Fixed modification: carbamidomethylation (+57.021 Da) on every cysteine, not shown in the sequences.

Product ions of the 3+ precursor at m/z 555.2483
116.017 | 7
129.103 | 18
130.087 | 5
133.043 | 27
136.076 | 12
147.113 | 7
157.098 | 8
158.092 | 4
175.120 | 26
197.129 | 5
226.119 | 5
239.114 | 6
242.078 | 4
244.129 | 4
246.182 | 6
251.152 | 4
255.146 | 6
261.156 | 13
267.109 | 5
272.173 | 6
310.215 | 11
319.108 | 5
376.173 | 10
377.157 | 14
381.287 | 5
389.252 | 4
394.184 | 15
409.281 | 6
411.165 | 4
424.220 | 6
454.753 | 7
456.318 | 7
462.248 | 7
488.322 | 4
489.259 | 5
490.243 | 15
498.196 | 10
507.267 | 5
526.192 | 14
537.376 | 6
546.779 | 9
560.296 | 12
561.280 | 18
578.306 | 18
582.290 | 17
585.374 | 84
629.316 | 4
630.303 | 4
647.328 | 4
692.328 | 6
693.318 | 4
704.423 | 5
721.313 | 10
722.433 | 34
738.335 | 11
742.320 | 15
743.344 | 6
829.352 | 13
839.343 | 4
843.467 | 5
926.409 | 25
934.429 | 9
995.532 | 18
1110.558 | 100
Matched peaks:
129.103: y1-H2O
130.087: y1-NH3
133.043: immonium C(cam)
136.076: immonium Y
147.113: y1
239.114: b2-H2O
244.129: y2-NH3
261.156: y2
319.108: int(CGT)
376.173: b3-H2O
377.157: b3-NH3
394.184: b3
424.220: y3
489.259: b4-H2O
490.243: b4-NH3
507.267: b4
560.296: b5-H2O
561.280: b5-NH3
578.306: b5
582.290: y5
721.313: b6-NH3
738.335: b6
742.320: y6
829.352: y7
926.409: y8
Peptide call: QQHIACPSCGTYNK
Conf.: secure
Mods: only the fixed ones | Elemental formula: C68H106N22O23S2 | Calculated mass: 1662.7243 Da | Precursor mass error: -0.7 ppm | Intensity explained: 40% | Backbone bonds with an ion: 10 of 13 | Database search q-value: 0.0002 | Protein: Large ribosomal subunit protein bL32 (rpmF, A0ABY3YXE6) | Protein positions: 38-51 | Order not fixed by the main ion series: Q1-H3, G10-T11

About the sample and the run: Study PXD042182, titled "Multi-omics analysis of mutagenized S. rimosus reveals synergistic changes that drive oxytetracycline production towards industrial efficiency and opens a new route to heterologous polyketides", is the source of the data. In terms of species, the sample is from Streptomyces rimosus subsp. rimosus. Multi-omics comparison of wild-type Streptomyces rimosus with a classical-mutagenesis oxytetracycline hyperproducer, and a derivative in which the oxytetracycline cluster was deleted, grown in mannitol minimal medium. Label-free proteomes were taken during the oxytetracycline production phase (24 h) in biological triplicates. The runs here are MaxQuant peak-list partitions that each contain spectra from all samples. Enzyme: trypsin. Acquired on Q Exactive HF. Peaks come from MaxQuant's processed lists, in which most multiply charged fragments are given as 1+.